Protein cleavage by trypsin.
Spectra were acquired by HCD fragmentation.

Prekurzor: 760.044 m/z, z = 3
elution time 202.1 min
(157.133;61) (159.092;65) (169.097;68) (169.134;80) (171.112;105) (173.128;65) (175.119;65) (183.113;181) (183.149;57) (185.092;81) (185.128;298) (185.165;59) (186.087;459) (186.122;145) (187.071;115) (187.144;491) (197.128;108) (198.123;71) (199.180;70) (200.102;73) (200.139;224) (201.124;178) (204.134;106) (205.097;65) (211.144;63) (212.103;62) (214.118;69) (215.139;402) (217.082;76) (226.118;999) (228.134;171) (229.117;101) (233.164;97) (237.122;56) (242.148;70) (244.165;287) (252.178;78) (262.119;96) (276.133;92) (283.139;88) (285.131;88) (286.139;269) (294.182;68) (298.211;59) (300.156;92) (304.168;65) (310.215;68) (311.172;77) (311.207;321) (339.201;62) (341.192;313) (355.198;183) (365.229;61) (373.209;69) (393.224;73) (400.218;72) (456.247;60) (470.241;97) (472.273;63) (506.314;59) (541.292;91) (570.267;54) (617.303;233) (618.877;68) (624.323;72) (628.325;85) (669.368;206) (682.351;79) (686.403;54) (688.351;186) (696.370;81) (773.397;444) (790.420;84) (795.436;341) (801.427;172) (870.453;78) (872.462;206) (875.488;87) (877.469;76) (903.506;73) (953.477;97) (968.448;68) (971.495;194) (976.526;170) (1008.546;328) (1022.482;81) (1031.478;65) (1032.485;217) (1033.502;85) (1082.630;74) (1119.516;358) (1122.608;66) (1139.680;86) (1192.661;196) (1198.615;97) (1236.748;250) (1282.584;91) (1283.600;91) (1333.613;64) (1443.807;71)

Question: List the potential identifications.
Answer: GPAIGIDLGTTYSC(+57.02)VGVFQ(+0.98)HGK
Reliability: 99%

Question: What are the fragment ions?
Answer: {"204.134": "y2 +GK", "341.192": "y3 +H", "470.241": "y4 +Q(+0.98)", "617.303": "y5 +F", "773.397": "y7 +GV", "872.462": "y8 +V", "1032.485": "y9 +C(+57.02)", "1119.516": "y10 +S", "1282.584": "y11 +Y", "226.118": "b3 +GPA", "339.201": "b4 +I", "624.323": "b7 +GID", "186.122": "y2-H2O", "877.469": "b10-H2O", "198.123": "a3", "311.207": "a4", "242.148": "internal AIG", "286.139": "internal GID", "373.209": "internal LGTT"}

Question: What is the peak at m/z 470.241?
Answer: At m/z 470.241 the ion is y4, which denotes the last 4 residues (QHGK), charge 1+.

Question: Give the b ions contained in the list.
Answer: b3, b4 and b7.

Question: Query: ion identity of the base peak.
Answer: The annotation at m/z 226.118 is b3, which stands for the first 3 residues (GPA), charge 1+.